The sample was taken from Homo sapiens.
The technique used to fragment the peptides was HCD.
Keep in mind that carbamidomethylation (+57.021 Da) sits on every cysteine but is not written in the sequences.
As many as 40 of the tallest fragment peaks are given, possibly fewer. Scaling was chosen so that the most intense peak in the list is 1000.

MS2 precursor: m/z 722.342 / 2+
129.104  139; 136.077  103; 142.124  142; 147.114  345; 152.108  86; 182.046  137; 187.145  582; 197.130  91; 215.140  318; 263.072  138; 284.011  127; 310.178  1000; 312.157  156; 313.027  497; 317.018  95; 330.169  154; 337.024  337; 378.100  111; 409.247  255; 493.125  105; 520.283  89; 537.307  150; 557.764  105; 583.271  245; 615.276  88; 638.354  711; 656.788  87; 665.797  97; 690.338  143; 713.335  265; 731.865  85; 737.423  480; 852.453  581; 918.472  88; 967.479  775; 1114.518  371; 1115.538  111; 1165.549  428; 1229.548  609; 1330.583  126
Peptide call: LTDM[Oxidation]DDVTQVYK, 99%
Formula: C61H98N14O24S | Theoretical neutral mass: 1442.6599 Da | From protein: NUAK family SNF1-like kinase 1 (NUAK1, O60285) | Organism: Homo sapiens
Fragment matches: y1-H2O = 129.104, immonium Y = 136.077, y1 = 147.114, a2 = 187.145, b2-H2O = 197.130, b2 = 215.140, internal DM[Oxidation] = 263.072, y2 = 310.178, b3-H2O = 312.157, b3 = 330.169, internal DM[Oxidation]D = 378.100, y3 = 409.247, internal DM[Oxidation]DD = 493.125, y4-NH3 = 520.283, y4 = 537.307, y9 2+ = 557.764, y10 2+ = 615.276, y5 = 638.354, y11-H2O 2+ = 656.788, y11 2+ = 665.797, p-CH4SO 2+ = 690.338, p-H2O 2+ = 713.335, y6 = 737.423, y7 = 852.453, y8 = 967.479, y9 = 1114.518, y10-CH4SO = 1165.549, y10 = 1229.548, y11 = 1330.583